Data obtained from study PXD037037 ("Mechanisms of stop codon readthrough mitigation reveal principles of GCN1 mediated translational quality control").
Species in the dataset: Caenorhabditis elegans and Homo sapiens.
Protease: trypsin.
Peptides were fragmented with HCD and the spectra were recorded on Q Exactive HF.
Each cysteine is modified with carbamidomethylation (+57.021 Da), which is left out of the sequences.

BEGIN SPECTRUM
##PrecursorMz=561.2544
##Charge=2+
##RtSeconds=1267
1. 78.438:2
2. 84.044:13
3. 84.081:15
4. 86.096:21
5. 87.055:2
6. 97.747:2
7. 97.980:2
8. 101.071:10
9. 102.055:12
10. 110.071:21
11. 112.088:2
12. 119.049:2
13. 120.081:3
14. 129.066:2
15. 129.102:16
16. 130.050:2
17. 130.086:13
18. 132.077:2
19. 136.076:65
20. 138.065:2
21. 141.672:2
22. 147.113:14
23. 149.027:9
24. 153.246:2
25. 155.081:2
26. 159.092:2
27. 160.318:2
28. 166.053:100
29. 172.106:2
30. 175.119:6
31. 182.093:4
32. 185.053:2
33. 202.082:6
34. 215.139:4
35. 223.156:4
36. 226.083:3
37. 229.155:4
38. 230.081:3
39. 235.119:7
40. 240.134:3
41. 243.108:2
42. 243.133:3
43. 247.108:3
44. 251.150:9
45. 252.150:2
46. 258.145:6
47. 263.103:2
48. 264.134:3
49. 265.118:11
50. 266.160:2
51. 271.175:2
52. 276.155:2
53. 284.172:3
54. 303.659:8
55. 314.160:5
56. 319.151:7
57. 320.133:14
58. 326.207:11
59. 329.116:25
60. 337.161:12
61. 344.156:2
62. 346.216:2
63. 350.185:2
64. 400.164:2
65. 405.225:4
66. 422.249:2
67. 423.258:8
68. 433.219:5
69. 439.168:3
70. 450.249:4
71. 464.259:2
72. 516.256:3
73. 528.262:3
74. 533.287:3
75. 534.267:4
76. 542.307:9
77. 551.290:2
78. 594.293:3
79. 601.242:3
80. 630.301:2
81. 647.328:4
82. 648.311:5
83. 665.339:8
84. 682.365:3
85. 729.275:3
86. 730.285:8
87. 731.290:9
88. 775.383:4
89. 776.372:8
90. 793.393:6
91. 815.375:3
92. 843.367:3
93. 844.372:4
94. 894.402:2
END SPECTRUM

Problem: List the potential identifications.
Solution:
- QAHLTNQYM[+15.9949], probability 99%

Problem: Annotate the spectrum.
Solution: Q-NH3 immonium (84.044) | L/I immonium (86.096) | N immonium (87.055) | a1+ (101.071) | y1-CH4SO+ (102.055) | H immonium (110.071) | Y immonium (136.076) | y1+ (166.053) | a2+ (172.106) | b2-H2O+ (182.093) | LT internal (215.139) | HL-CO internal (223.156) | NQ internal (243.108) | HL internal (251.150) | y2-CH4SO+ (265.118) | b5++ (276.155) | b3-H2O+ (319.151) | b3-NH3+ (320.133) | y2+ (329.116) | b3+ (337.161) | TNQ internal (344.156) | a4+ (422.249) | b4-NH3+ (433.219) | y3-H2O+ (439.168) | b4+ (450.249) | b5-H2O+ (533.287) | b5-NH3+ (534.267) | b5+ (551.290) | b6-H2O+ (647.328) | b6-NH3+ (648.311) | b6+ (665.339) | b7-H2O+ (775.383) | b7-NH3+ (776.372) | b7+ (793.393)

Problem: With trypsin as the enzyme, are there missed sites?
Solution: There are none.

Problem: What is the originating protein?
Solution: Polyadenylate-binding protein 1 (PABPC1, P11940, Homo sapiens), residues 375 to 383.

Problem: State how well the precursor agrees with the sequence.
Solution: By calculation the m/z is 561.2558, which means an error of -2.6 ppm.